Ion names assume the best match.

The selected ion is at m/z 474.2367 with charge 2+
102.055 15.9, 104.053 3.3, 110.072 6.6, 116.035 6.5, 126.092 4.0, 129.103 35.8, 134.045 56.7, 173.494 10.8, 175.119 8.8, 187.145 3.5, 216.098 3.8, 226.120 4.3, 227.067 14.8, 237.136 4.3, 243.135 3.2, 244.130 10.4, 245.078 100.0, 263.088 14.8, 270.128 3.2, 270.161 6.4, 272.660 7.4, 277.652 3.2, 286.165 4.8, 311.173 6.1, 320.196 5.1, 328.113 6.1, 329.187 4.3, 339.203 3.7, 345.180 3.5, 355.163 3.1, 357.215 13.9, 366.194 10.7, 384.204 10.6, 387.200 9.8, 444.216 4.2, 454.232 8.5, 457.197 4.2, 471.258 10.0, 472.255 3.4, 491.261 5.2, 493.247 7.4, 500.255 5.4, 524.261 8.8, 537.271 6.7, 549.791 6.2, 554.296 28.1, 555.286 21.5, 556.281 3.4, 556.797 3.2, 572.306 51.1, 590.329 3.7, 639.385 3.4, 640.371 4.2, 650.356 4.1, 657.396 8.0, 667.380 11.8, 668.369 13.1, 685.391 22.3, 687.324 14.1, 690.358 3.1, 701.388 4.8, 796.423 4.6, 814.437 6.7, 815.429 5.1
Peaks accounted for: 102.055 (E immonium), 116.035 (y1-H2O), 134.045 (y1), 216.098 (int(NT)), 226.120 (b2-H2O), 243.135 (int(IE)), 244.130 (b2), 245.078 (y2-H2O), 263.088 (y2), 277.652 (b5-H2O²⁺), 339.203 (b3-H2O), 357.215 (b3), 454.232 (b4-NH3), 471.258 (b4), 554.296 (b5-H2O), 572.306 (b5), 657.396 (a6), 667.380 (b6-H2O), 668.369 (b6-NH3), 685.391 (b6), 687.324 (y6-NH3), 796.423 (b7-H2O), 814.437 (b7)
Best candidate: KDINTIED
Chance of being right: 99%
Next best: none close
Mods: none
Molecular formula: C39H66N10O17
Theoretical neutral mass: 946.4607 Da
Error: -2.0 ppm
Explained intensity: 60%
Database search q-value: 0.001
Source protein: NAD-dependent protein deacetylase sirtuin-1 (SIRT1, Q96EB6)
Position in protein: 238-245
Protein's organism: Homo sapiens
Order taken from the database: K1-D2

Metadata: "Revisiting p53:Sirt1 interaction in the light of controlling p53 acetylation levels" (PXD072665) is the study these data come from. Origin (species): Homo sapiens. Sample conditions: material: recombinant acetylated p53 with Sirt1; genotype: p53 wild type (tetrameric), acetylated by p300; treatment: Sirt1 deacetylation with NAD+; time: 0 min after Sirt1 addition; extract: ArgC digest. Acquired with HCD fragmentation.